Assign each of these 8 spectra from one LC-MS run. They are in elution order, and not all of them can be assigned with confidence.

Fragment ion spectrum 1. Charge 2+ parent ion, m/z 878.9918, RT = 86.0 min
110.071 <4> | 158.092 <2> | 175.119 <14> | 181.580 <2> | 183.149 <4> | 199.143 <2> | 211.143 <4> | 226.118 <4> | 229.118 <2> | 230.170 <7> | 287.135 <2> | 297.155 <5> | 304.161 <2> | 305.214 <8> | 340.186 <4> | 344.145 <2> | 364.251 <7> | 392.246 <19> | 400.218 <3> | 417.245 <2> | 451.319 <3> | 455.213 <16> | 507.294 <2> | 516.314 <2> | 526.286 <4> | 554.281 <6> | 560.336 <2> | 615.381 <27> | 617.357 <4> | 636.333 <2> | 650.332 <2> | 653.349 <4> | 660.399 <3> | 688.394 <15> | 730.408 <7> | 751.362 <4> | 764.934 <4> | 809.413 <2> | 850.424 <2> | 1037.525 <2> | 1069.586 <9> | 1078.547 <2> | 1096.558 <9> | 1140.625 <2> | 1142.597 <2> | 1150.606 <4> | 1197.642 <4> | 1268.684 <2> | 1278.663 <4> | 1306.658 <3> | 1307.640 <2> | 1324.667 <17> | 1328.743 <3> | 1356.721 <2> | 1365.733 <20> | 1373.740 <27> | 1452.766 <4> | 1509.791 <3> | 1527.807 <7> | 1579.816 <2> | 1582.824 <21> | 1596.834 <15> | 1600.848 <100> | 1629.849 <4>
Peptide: [+304.2071]-SPAGAPLEDVVIER (very strong)
Assignments: 158.092 is y1-NH3, 175.119 is y1, 226.118 is int(PAG), 287.135 is y2-NH3, 297.155 is int(PAGA), 304.161 is y2, 305.214 is tag ion, 340.186 is int(PLE), 344.145 is int(EDV), 364.251 is a1, 392.246 is b1, 400.218 is y3-NH3, 417.245 is y3, 455.213 is int(PLED), 507.294 is int(PAGAPL), 516.314 is y4, 526.286 is y9-H2O^2, 554.281 is int(PLEDV), 560.336 is b3, 615.381 is y5, 617.357 is b4, 653.349 is int(PLEDVV), 660.399 is a5, 688.394 is b5, 730.408 is y6, 1069.586 is y9, 1140.625 is y10, 1142.597 is b9, 1197.642 is y11, 1268.684 is y12, 1365.733 is y13

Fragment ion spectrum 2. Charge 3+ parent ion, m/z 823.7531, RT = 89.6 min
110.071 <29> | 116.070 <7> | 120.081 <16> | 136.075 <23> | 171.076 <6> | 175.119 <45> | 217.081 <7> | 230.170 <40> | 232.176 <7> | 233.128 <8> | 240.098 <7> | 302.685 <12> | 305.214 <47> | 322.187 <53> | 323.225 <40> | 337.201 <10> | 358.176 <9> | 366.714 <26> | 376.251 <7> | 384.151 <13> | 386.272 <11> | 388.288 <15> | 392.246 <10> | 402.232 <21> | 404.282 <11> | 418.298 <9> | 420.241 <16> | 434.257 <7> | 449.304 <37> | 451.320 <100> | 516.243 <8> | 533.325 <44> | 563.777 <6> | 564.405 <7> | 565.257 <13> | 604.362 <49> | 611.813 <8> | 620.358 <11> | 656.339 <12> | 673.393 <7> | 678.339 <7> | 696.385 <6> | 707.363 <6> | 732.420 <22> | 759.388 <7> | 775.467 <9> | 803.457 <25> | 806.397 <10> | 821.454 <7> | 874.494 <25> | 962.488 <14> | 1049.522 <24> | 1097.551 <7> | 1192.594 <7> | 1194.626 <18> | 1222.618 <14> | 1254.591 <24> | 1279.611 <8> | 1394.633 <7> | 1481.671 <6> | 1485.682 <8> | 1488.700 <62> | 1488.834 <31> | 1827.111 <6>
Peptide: [+304.2071]-DLAQAALSDTESGVQLSSSER picked at isotope +1 (very strong)
Assignments: 175.119 is y1, 305.214 is tag ion, 392.246 is a1, 420.241 is b1, 533.325 is b2, 565.257 is y5, 604.362 is b3, 678.339 is y6, 732.420 is b4, 775.467 is a5, 803.457 is b5, 806.397 is y7, 874.494 is b6, 962.488 is y9, 1049.522 is y10, 1279.611 is y12, 1394.633 is y13, 1481.671 is y14

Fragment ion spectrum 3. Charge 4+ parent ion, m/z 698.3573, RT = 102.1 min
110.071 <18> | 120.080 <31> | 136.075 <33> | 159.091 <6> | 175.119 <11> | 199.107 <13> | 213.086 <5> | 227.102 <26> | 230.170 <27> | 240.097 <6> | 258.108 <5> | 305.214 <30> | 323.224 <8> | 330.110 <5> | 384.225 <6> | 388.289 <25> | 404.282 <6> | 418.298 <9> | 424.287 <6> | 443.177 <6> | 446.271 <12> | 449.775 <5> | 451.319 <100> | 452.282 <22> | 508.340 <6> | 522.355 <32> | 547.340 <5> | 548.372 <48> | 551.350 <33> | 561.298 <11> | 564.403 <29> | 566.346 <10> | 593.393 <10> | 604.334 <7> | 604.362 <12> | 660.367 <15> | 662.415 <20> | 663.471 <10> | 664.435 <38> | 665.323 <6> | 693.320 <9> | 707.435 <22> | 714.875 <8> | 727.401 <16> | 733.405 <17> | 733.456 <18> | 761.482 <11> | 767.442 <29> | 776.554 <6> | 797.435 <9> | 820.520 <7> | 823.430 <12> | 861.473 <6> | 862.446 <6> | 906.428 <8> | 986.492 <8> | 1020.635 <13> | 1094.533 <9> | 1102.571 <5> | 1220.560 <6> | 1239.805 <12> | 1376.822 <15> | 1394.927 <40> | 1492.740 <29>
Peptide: [+304.2071]-FVDGLM[+15.9949]IHSGDPVNYYVDTAVR picked at isotope +2 (moderate) / [+304.2071]-FVDGLMIH[+15.9949]SGDPVNYYVDTAVR picked at isotope +2 (very weak)
Assignments under the best match: 110.071 is H immonium, 120.080 is F immonium, 136.075 is Y immonium, 175.119 is y1, 305.214 is tag ion, 424.287 is a1, 446.271 is y4, 452.282 is b1, 551.350 is b2, 561.298 is y5, 660.367 is y6, 823.430 is y7, 986.492 is y8, 1492.740 is b11

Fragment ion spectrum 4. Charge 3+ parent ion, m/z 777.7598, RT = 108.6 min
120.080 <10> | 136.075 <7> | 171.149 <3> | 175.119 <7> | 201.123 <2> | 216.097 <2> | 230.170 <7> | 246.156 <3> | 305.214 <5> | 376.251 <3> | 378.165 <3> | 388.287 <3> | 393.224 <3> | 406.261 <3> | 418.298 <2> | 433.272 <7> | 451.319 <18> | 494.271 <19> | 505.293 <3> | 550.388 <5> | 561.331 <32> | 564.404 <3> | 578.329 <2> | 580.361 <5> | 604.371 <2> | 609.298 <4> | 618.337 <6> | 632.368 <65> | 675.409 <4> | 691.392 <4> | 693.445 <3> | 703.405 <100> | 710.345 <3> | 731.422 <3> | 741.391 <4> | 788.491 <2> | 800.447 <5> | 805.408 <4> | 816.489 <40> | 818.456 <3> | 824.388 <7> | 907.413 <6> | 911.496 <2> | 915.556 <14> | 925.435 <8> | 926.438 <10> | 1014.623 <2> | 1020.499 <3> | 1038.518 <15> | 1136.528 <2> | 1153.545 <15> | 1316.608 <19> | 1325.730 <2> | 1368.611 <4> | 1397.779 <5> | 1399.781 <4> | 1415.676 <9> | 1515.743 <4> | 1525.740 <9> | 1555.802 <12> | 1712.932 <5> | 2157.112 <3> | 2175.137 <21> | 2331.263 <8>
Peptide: [+304.2071]-AQDGSSPLSLQDLIEK[+304.2071] with a sodium ion in place of a proton (+21.982 Da) (unlocalised) (weak)
Assignments: 305.214 is tag ion, 376.251 is b1, 451.319 is y1, 580.361 is y2, 693.445 is y3, 1525.740 is b12, 1712.932 is y13, 2331.263 is precursor

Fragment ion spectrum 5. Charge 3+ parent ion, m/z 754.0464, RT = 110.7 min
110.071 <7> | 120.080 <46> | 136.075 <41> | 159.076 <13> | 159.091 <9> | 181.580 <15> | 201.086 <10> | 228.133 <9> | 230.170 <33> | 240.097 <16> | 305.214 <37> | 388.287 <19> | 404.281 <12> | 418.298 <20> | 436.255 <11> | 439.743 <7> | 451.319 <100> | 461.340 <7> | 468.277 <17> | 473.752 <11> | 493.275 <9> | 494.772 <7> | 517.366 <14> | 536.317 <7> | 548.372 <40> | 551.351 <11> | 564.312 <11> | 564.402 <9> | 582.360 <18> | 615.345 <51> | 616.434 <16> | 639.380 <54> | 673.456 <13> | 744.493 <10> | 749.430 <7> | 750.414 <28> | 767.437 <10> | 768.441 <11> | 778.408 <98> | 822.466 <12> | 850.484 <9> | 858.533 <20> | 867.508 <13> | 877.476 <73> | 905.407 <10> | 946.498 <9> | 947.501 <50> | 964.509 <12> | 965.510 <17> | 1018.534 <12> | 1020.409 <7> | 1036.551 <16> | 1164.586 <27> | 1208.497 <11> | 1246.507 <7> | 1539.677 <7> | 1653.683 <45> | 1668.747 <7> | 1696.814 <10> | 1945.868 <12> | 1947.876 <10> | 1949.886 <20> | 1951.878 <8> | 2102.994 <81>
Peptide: unassigned

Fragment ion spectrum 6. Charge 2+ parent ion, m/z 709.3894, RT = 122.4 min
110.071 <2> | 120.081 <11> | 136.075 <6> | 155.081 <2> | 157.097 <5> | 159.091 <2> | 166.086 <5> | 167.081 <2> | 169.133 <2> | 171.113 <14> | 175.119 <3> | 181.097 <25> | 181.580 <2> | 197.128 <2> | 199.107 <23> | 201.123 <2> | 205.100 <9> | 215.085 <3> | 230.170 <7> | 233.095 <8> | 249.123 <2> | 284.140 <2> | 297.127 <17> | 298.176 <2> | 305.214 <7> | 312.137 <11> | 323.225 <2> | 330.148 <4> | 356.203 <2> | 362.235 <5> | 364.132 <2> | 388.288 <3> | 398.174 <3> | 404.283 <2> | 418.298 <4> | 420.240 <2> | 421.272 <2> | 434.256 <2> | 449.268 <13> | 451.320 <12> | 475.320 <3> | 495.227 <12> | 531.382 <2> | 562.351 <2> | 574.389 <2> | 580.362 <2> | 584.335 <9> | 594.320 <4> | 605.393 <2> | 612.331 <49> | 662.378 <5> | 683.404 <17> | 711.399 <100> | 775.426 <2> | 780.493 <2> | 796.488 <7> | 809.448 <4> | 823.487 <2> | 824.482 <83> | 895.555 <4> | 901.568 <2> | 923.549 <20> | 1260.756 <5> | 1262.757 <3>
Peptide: [+304.2071]-GSYVLVPTMF (very strong)
Assignments: 120.081 is F immonium, 136.075 is Y immonium, 166.086 is y1, 169.133 is int(VP-CO), 171.113 is int(PT-CO), 181.097 is int(PT-H2O), 197.128 is int(VP), 199.107 is int(PT), 205.100 is int(TM-CO), 215.085 is int(TM-H2O), 233.095 is int(TM), 297.127 is y2, 298.176 is int(VPT), 305.214 is tag ion, 312.137 is int(PTM-H2O), 330.148 is int(PTM), 362.235 is b1, 398.174 is y3, 421.272 is a2, 449.268 is b2, 495.227 is y4, 584.335 is a3, 594.320 is b3-H2O, 612.331 is b3, 683.404 is a4, 711.399 is b4, 796.488 is a5, 824.482 is b5, 895.555 is a6, 923.549 is b6

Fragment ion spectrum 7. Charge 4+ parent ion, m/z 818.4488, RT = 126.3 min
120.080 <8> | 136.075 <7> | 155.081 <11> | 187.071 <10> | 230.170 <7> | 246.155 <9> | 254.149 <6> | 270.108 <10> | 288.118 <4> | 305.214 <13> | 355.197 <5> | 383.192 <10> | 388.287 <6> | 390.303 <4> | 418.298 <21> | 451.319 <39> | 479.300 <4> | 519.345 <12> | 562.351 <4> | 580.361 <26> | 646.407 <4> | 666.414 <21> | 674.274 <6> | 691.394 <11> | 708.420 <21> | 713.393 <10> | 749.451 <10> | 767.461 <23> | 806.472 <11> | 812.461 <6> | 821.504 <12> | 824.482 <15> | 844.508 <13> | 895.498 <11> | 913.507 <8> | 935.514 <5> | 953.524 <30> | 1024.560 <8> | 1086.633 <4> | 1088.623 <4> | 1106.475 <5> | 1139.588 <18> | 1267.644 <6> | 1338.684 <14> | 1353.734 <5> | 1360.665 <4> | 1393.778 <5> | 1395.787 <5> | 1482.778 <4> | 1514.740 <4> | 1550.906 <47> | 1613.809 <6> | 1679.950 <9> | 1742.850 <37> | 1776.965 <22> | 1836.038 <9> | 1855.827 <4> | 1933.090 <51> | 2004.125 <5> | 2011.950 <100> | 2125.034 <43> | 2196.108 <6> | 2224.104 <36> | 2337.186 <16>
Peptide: [+304.2071]-ITFTGEADQAPGVEPGDIVLLLQEK[+304.2071] with a sodium ion in place of a proton (+21.982 Da); the site is not settled (strong)
Assignments: 120.080 is F immonium, 155.081 is int(PG), 187.071 is int(GE), 254.149 is int(PGV), 270.108 is int(PGD), 288.118 is int(TGE), 305.214 is tag ion, 383.192 is int(PGDI), 390.303 is a1, 418.298 is b1, 451.319 is y1, 519.345 is b2, 562.351 is y2-H2O, 580.361 is y2, 666.414 is b3, 691.394 is y3-NH3, 708.420 is y3, 749.451 is b4-H2O, 767.461 is b4, 806.472 is b5-H2O, 821.504 is y4, 824.482 is b5, 935.514 is b6-H2O, 953.524 is b6, 1024.560 is b7, 1139.588 is b8, 1267.644 is b9, 1338.684 is b10, 1679.950 is y12, 1742.850 is b14, 1836.038 is y14, 1933.090 is y15, 2004.125 is y16, 2011.950 is b17, 2125.034 is b18, 2196.108 is a19, 2224.104 is b19, 2337.186 is b20

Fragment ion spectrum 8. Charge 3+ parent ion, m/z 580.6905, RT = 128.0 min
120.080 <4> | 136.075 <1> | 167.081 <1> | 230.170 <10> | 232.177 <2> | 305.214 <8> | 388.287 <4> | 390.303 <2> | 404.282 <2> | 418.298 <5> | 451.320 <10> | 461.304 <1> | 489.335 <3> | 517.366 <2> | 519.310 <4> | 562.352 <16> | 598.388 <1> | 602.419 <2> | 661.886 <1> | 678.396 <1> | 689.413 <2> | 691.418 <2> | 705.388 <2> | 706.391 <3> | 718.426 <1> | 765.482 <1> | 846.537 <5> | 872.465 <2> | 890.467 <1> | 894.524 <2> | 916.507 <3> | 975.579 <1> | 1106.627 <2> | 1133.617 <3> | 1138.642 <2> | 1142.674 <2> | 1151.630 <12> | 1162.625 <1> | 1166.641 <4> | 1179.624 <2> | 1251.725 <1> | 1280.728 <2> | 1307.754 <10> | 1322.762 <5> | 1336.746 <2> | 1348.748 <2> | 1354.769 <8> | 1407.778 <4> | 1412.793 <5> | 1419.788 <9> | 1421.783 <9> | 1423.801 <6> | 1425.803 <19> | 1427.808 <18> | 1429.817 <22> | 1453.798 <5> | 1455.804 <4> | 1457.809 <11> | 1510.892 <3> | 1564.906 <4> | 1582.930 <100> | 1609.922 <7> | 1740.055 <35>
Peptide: [+304.2071]-IAIYELLFK[+304.2071] + a sodium ion in place of a proton (+21.982 Da) (site open) (weak)
Assignments: 120.080 is F immonium, 136.075 is Y immonium, 305.214 is tag ion, 390.303 is a1, 418.298 is b1, 451.320 is y1, 489.335 is b2, 598.388 is y2, 602.419 is b3, 661.886 is y8^2, 765.482 is b4, 916.507 is b5, 975.579 is y5, 1138.642 is y6, 1142.674 is b7, 1251.725 is y7, 1322.762 is y8, 1740.055 is precursor

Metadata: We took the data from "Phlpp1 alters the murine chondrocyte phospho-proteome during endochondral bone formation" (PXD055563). Source organism: Mus musculus. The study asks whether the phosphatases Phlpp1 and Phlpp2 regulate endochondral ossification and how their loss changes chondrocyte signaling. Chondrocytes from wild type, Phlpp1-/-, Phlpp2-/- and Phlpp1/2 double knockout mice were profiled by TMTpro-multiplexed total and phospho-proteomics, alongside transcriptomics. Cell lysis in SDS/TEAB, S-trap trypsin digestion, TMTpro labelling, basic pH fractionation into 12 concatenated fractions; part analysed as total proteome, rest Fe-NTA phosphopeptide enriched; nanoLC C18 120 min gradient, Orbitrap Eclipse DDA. Recorded for this sample: material: chondrocytes; extract: total protein (unenriched); fraction: 04. Enzyme: trypsin.